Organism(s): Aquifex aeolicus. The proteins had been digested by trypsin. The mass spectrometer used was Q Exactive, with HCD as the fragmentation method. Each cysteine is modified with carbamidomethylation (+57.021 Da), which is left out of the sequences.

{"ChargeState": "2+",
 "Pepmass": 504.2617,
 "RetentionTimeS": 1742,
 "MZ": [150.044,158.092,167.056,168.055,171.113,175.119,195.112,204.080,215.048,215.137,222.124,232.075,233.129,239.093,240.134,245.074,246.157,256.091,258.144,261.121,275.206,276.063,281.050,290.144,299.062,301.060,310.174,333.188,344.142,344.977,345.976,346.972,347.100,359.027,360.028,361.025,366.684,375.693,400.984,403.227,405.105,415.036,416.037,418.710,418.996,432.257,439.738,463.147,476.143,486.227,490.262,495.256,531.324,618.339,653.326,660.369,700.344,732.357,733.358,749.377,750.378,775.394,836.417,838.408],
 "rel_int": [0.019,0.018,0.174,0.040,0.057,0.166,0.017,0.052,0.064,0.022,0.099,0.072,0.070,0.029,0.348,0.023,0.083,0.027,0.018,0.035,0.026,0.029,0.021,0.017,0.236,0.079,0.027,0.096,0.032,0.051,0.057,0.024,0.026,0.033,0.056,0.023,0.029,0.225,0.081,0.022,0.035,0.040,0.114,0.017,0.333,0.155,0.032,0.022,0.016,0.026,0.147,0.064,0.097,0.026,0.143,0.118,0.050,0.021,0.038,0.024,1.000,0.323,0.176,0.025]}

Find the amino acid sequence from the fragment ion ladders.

The 2+ precursor at m/z 504.2617 corresponds to a neutral mass of 1006.509 Da.

Starting from water plus a proton (19.018), the y series reads from the C-terminus:
y1 175.119: +156.101 = R
y2 290.144: +115.025 = D
y3 403.227: +113.083 = L/I
y4 490.262: +87.035 = S
y5 653.326: +163.064 = Y
y6 750.378: +97.052 = P
Between the last y ion and the whole peptide (MH+): 257.14 = a gap that fits E + K, or R + T (order open)

Reading, N- to C-terminus: {257.14}PYSLDR (unresolved stretches are given as masses). Leu and Ile weigh the same, so both are written L.

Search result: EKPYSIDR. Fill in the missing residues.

Gap 257.14 -> EK (257.138)
Calculated mass 1006.508 Da; observed 1006.509 Da.

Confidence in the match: confident
Explained peaks: {"158.09": "y1-NH3", "175.12": "y1", "233.13": "internal-PY-CO", "240.13": "b2-H2O", "258.14": "b2", "261.12": "internal-PY", "290.14": "y2", "366.68": "y6-H2O++", "375.69": "y6++", "403.23": "y3", "439.74": "y7++", "490.26": "y4", "495.26": "precursor-H2O++", "653.33": "y5", "733.36": "y6-NH3", "750.38": "y6"}
Probable co-eluting peptide: ACDEVVGTR [z=2] - b2 232.08, y3 333.19, b3 347.10, y4 432.26, b4 476.14, y5 531.32, y6 660.37, y7 775.39